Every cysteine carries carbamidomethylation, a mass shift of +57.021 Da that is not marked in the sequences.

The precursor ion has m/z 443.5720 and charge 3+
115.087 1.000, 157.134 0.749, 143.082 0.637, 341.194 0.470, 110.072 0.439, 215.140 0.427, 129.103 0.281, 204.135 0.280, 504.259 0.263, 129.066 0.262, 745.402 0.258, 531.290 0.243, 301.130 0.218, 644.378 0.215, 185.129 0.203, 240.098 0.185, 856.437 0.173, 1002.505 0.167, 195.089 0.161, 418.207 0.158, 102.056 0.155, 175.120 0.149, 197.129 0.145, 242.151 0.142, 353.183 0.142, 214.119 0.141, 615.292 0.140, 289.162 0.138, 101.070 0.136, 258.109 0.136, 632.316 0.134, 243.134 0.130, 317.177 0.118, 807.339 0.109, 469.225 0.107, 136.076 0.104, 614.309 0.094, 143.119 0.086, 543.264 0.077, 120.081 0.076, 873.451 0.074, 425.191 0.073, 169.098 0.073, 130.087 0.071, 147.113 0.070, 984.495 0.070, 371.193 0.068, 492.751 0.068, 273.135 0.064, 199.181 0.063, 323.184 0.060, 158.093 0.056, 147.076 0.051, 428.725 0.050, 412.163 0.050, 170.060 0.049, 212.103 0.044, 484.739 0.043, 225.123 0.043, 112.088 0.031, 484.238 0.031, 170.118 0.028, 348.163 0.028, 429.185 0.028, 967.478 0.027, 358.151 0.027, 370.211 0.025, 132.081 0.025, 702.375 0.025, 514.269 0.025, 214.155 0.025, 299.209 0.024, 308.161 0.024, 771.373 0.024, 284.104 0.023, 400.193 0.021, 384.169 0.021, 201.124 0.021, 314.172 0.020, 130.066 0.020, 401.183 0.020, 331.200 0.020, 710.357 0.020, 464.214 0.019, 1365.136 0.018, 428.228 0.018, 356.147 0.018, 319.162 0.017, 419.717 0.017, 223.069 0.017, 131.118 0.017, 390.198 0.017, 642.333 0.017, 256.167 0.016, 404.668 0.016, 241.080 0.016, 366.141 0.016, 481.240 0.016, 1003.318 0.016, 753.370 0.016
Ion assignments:
115.087,a2
157.134,internal-AI-CO
143.082,b2
341.194,y3
110.072,imm. H
215.140,internal-IE-CO
129.103,y1-H2O
204.135,y2
504.259,y4
745.402,y6
301.130,internal-YH
185.129,internal-AI
240.098,internal-EQ-H2O
856.437,y7-NH3
1002.505,y8
195.089,internal-HG
102.056,imm. E
242.151,internal-QL
353.183,internal-IEQ-H2O
214.119,b3
615.292,y5-NH3
101.070,imm. Q
258.109,internal-EQ
632.316,y5
243.134,internal-IE
136.076,imm. Y
873.451,y7
130.087,y1-NH3
147.113,y1
984.495,y8-H2O
371.193,internal-IEQ
492.751,y8-H2O++
273.135,internal-YH-CO
323.184,y3-H2O
428.725,y7-NH3++
225.123,internal-IE-H2O
358.151,internal-YHG
370.211,internal-QLQ
214.155,internal-QL-CO
314.172,internal-AIE
256.167,internal-AAI
Hits:
* AAAIEQLQYHGK (confidence 0.99)
Mods: none
Molecular formula: C59H93N17O18
Theoretical neutral mass: 1327.6884 Da
Matched intensity: 71%
From protein: Signal recognition particle-docking protein FtsY (ftsY, A0A0B7GXF9)
Residues: 130-141
Measured neutral mass: 1327.694 Da
Residues the ladder does not order: none

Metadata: Experimental condition: material: cell pellet. Digested with trypsin. Measurements were performed with Q Exactive as the instrument.